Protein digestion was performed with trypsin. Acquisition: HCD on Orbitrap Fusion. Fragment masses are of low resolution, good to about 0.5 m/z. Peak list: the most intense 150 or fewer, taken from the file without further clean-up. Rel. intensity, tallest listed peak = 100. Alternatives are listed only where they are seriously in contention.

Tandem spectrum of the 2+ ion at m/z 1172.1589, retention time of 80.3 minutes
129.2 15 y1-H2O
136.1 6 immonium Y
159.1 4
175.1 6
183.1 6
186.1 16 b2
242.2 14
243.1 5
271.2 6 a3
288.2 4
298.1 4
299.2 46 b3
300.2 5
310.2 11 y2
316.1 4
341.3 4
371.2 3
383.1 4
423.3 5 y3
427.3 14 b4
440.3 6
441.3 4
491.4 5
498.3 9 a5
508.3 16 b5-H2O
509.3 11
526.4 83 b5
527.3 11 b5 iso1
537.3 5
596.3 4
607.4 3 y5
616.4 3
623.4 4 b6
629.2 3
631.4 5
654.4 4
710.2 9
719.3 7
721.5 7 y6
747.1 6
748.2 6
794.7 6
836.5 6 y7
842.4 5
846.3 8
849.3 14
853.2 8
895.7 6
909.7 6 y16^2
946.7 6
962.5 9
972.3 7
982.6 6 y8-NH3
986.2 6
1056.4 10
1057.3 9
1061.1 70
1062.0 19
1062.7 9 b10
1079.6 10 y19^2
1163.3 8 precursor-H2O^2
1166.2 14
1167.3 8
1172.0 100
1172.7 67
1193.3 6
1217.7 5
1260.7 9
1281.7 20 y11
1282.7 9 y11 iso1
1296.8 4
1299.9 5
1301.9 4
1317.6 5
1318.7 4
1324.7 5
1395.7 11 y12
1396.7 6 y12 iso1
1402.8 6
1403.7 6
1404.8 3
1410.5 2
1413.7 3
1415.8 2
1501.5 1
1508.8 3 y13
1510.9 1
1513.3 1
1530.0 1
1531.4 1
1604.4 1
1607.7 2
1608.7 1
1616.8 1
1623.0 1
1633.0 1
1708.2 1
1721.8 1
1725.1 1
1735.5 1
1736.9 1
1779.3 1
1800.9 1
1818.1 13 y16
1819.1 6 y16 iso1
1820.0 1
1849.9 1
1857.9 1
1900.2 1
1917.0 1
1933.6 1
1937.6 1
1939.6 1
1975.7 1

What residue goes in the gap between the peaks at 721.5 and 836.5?
Taking the difference yields 115.0, in agreement with aspartate (D), residue mass 115.0.

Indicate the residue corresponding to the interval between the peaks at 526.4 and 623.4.
The gap equals 97.0 and corresponds to proline (P), which has a residue mass of 97.1.

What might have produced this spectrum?
#1 NAIKVPIVINPNAYDNLAIYK - 99%

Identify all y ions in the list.
y2, y3, y5, y6, y7, y11, y12, y13, y16 and y19.

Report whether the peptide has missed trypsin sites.
The chain stayed uncut after K4, which makes 1.